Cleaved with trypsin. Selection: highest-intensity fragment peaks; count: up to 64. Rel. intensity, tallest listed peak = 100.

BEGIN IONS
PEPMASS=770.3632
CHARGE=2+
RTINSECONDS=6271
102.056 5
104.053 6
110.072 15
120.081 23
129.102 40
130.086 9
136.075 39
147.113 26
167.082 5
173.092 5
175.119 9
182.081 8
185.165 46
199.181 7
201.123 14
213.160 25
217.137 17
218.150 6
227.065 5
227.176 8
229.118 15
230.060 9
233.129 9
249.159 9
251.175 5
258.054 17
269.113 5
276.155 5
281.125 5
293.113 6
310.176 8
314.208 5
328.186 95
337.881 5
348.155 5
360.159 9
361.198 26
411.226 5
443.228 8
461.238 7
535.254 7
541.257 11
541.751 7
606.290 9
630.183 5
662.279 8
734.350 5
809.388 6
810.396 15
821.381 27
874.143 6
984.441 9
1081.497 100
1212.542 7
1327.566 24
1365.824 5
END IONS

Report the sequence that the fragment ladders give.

The precursor m/z of 770.3632 at charge 2+ translates to a neutral mass of 1538.712 Da.

Starting from water plus a proton (19.018), the y series reads from the C-terminus:
y1 147.113: +128.095 = K
y2 218.150: +71.037 = A
y 535.254: +317.104 = tentatively M + W, order unknown
y 606.290: +71.036 = A
y 734.350: +128.060 = Q
y 821.381: +87.031 = S
y 984.441: +163.060 = Y
y 1081.497: +97.056 = P
y 1212.542: +131.045 = M
y 1327.566: +115.024 = D
From: last y ion; to: whole peptide (MH+); difference: 212.15 = tentatively L/I + V, order unknown

b series (read from the N-terminus; start 1.007, a proton):
b2 213.160: +212.153 = tentatively L/I + V, order unknown
b3 328.186: +115.026 = D

The steps fix [212.153]DMPYSQA[317.104]AK, where a mass stands for residues that they leave open.

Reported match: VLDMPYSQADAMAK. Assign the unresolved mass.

212.153 = VL (calculated 212.152)
317.104 = DAM (calculated 317.105)
Total: 1538.711 Da calculated, 1538.712 Da from the precursor.

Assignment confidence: very high, 99%
Peak assignments: 104.053 -> Imm-M, 129.102 -> y1-18, 130.086 -> y1-17, 136.075 -> Imm-Y, 147.113 -> y1, 185.165 -> a2, 201.123 -> y2-17, 213.160 -> b2, 218.150 -> y2, 229.118 -> int. LD, 310.176 -> b3-18, 328.186 -> b3, 348.155 -> int. PYS, 360.159 -> int. LDM, 535.254 -> y5, 541.257 -> y10^2+, 606.290 -> y6, 662.279 -> int. PYSQAD, 734.350 -> y7, 821.381 -> y8, 984.441 -> y9, 1081.497 -> y10, 1212.542 -> y11, 1327.566 -> y12